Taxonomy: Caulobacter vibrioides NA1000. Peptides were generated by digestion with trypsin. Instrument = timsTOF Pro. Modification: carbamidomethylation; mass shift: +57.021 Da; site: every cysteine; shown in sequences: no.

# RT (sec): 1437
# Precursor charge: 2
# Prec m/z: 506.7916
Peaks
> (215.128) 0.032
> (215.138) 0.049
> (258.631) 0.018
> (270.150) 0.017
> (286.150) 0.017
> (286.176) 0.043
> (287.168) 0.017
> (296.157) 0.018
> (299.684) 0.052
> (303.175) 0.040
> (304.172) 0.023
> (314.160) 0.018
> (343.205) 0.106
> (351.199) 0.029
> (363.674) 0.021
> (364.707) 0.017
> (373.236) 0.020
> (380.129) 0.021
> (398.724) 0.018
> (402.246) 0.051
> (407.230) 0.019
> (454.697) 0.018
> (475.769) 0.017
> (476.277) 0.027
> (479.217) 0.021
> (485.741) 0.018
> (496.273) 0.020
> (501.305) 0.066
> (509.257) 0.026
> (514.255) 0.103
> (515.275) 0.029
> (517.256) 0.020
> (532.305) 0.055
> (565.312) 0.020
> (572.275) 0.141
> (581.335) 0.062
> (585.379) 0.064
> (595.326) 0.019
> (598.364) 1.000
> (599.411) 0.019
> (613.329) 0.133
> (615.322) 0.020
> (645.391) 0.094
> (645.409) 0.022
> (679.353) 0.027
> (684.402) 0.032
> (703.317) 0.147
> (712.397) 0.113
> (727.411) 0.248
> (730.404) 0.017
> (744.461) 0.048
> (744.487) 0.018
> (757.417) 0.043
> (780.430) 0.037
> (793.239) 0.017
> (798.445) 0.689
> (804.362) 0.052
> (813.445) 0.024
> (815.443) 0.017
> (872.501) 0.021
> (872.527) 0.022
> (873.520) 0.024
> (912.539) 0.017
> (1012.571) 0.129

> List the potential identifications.
TLAEPVVAGR (99%)

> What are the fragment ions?
215.138 b2; 286.150 y3-NH3; 286.176 b3; 299.684 y6^2; 303.175 y3; 402.246 y4; 501.305 y5; 581.335 y6-NH3; 598.364 y6; 727.411 y7; 780.430 y8-H2O; 798.445 y8; 1012.571 parent

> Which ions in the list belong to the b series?
b2 and b3.

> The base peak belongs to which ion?
m/z 598.364 corresponds to y6, i.e. the last 6 residues (PVVAGR), charge 1+.